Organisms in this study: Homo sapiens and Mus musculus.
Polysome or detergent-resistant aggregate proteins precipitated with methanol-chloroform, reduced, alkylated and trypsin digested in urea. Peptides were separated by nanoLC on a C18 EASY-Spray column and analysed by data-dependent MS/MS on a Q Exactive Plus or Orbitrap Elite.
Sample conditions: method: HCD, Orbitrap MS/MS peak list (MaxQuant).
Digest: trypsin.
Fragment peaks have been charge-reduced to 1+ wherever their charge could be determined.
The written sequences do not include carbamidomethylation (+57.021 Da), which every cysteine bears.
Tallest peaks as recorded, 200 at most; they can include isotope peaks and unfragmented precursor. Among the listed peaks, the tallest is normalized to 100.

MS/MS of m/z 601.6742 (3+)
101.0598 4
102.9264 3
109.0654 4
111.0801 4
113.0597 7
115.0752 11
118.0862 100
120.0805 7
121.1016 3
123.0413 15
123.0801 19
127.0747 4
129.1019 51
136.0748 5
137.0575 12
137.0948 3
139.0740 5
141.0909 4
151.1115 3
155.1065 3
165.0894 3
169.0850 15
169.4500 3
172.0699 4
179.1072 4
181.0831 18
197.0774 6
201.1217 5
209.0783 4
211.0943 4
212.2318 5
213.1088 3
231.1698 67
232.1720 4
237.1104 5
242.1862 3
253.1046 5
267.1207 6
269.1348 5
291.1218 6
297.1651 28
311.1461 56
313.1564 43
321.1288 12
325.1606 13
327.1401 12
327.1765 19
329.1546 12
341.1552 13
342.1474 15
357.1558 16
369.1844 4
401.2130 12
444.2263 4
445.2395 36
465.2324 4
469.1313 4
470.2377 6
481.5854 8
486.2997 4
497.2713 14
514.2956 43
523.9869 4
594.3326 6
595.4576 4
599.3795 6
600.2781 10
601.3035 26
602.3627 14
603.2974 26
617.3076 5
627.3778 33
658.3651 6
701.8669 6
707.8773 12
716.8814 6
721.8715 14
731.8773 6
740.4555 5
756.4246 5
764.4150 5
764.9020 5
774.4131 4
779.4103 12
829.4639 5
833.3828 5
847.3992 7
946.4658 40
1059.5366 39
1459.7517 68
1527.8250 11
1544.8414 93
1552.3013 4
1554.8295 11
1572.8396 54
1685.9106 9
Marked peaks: -
Call: not identified
Precursor neutral mass: 1802.001 Da